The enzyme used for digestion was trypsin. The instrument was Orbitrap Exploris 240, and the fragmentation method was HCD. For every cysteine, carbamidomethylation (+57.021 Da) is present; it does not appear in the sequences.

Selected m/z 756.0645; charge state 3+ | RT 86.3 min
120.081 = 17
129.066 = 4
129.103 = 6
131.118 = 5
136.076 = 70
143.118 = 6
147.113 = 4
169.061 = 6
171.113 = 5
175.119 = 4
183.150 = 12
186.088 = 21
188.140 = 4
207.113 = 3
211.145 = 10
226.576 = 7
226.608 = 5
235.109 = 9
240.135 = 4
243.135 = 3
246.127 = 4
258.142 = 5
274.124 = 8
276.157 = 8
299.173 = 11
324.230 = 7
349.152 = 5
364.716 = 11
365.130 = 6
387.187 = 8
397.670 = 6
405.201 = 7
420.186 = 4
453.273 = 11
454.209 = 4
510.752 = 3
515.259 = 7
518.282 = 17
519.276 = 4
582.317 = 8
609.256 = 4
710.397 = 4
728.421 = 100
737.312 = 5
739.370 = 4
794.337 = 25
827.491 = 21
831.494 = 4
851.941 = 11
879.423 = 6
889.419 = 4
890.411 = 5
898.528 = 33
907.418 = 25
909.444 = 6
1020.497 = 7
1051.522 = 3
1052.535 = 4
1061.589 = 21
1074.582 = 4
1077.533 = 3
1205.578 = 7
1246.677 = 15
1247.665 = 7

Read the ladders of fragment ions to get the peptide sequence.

With a charge of 3+, the precursor at m/z 756.0645 amounts to 2265.172 Da as a neutral molecule.

y series, read from the C-terminus, starting from water plus a proton (19.018):
y1 147.113: +128.095 = K
y2 276.157: +129.044 = E
y3 405.201: +129.044 = E
y4 518.282: +113.081 = L/I
y6 728.421: +210.139 = a gap that could be L/I + P
y7 827.491: +99.070 = V
y8 898.528: +71.037 = A
y9 1061.589: +163.061 = Y
y11 1246.677: +185.088 = a gap that could be A + N, or G + Q
Final y -> MH+: 1019.50 = an open gap

b ions: N-terminus first, starting mass one proton (1.007):
b2 274.124: +273.117 = a gap that could be C(+57.02) + L/I, or S + W
b ion 609.256: +335.132 = an open gap
b ion 737.312: +128.056 = Q
b ion 794.337: +57.025 = G
b ion 907.418: +113.081 = L/I
b ion 1020.497: +113.079 = L/I
b ion 1077.533: +57.036 = G
b ion 1205.578: +128.045 = Q

What the steps support is (273.117 Da)(335.132 Da)QGLLGQYAV(210.139 Da)LEEK; they leave the rest open. Each L may be isoleucine.

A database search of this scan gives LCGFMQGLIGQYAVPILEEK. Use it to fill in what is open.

273.117 Da is LC(cam), whose residues add up to 273.115.
335.132 Da is GFM, whose residues add up to 335.130.
210.139 Da is PI, whose residues add up to 210.137.
The peptide's calculated mass is 2265.154 Da.

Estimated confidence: 99%
Interpreted peaks:
m/z 147.113: y1
m/z 276.157: y2
m/z 405.201: y3
m/z 518.282: y4
m/z 728.421: y6
m/z 364.716: y6^2
m/z 827.491: y7
m/z 898.528: y8
m/z 1061.589: y9
m/z 1246.677: y11
m/z 274.124: b2
m/z 609.256: b5
m/z 737.312: b6
m/z 794.337: b7
m/z 907.418: b8
m/z 1020.497: b9
m/z 1077.533: b10
m/z 1205.578: b11
m/z 129.103: y1-H2O
m/z 258.142: y2-H2O
m/z 387.187: y3-H2O
m/z 889.419: b8-H2O
m/z 246.127: a2
m/z 879.423: a8
m/z 143.118: int GL-CO
m/z 171.113: int GL
m/z 183.150: int PI-CO
m/z 186.088: int QG
m/z 207.113: int YA-CO
m/z 211.145: int PI
m/z 235.109: int YA
m/z 243.135: int LE
m/z 299.173: int QGL
m/z 324.230: int PIL
m/z 349.152: int GQY
m/z 365.130: int CGF
m/z 420.186: int GQYA
m/z 453.273: int PILE
m/z 582.317: int PILEE
m/z 120.081: Imm-F
m/z 136.076: Imm-Y